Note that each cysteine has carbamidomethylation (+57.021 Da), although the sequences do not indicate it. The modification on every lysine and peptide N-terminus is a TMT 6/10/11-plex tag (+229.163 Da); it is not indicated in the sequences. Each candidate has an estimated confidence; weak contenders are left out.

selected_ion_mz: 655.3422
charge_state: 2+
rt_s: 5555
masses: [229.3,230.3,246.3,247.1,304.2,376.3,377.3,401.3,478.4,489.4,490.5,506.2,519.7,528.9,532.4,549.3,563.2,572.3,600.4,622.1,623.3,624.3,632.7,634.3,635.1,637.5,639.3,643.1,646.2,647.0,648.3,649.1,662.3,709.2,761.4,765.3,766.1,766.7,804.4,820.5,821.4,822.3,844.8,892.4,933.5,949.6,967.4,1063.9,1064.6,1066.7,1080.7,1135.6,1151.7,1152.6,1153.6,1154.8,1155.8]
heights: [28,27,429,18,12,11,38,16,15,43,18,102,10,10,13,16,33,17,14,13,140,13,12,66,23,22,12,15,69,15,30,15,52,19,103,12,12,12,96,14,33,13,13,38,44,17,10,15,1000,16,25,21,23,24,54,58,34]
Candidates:
1. FEGVVMGDAR (99%)
Mods: only the fixed ones
Molecular formula: C54[13C]4H93N14[15N]O17S
Mass error: -0.0 ppm
Share of listed intensity explained: 70%
Protein's organism: Paratrimastix pyriformis
Stretches of unproven order: G7-D8
Peaks accounted for: {"246.3": "y2", "648.3": "y6", "804.4": "y8", "933.5": "y9", "377.3": "b1", "506.2": "b2", "563.2": "b3", "662.3": "b4", "761.4": "b5", "892.4": "b6", "1064.6": "b8", "1135.6": "b9", "229.3": "y2-NH3", "634.3": "a4", "646.2": "parent-H2O^2", "649.1": "y6 isotope"}

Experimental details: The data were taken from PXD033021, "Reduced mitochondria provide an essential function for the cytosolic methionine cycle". This sample is of Paratrimastix pyriformis origin. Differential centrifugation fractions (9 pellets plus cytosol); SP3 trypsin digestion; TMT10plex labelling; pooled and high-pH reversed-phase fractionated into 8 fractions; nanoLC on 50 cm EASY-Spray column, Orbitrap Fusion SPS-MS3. Sample conditions: material: cells; tmt channels: differential centrifugation subcellular fractions (LOPIT). Enzyme: trypsin. Fragmentation was carried out by CID, with Orbitrap Fusion as the instrument. Fragments were measured at unit resolution, so match them within 0.5 m/z.